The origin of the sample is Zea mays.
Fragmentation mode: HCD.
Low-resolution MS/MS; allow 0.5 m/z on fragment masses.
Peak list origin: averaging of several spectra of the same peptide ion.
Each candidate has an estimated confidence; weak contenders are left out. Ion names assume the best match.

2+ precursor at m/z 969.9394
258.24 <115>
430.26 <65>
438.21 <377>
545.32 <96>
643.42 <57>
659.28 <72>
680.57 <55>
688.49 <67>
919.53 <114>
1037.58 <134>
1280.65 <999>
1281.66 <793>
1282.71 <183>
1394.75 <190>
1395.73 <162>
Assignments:
- 1280.65: y11
- 1394.75: y12 +N
- 545.32: b5
- 659.28: b6 +N
- 430.26: y4-NH3
- 919.53: y8-H2O
- 258.24: b2 or y2-NH3
- 1281.66: y11 M+1
- 1395.73: y12 M+1
Match: EQDTANPFVEVDFDGQK
Confidence in the match: 0.60